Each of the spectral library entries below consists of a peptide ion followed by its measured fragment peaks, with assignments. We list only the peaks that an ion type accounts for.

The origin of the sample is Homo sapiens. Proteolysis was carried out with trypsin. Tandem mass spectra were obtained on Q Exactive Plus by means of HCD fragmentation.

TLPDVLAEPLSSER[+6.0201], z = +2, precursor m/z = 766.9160
181.139,36 y1
187.144,77 a2
215.139,22 b2
312.156,64 int. PDV
425.243,16 int. LPDV
427.222,17 b4
496.281,10 int. PDVLA
659.857,9 y12++
694.384,81 y6
823.426,37 y7
894.461,100 y8
1007.550,56 y9
1106.623,18 y10
1221.641,17 y11
1318.698,35 y12
Conf.: 99%

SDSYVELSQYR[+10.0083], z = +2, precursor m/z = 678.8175
173.129,6 int. LS-CO
175.072,10 a2
185.127,11 y1
201.123,7 int. LS
203.066,33 b2
216.098,3 int. SQ
223.108,21 int. SY-CO
229.119,5 int. VE
235.144,8 int. YV-CO
251.103,13 int. SY
262.104,2 a3
263.139,4 int. YV
272.088,28 b3-H2O
290.098,29 b3
330.167,6 int. ELS
332.163,2 int. SYV-H2O
348.120,4 int. DSY-H2O
348.190,7 y2
350.173,3 int. SYV
366.130,2 int. DSY
425.166,8 a4
435.151,16 b4-H2O
453.162,7 b4
458.228,2 int. ELSQ
476.249,7 y3
479.216,2 int. SYVE
524.237,3 a5
534.221,2 b5-H2O
552.228,3 b5
563.282,34 y4
676.366,42 y5
787.396,9 y6-H2O
805.408,100 y6
886.464,3 y7-H2O
904.477,73 y7
1067.543,16 y8
1154.574,13 y9
Conf.: 99%

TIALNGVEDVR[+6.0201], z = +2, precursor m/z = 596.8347
187.144,100 a2
215.139,40 b2
280.208,39 y2
286.176,27 b3
524.277,7 y4
680.368,21 y6
777.384,7 y7-NH3
794.411,44 y7
907.495,22 y8
978.531,64 y9
Conf.: 99%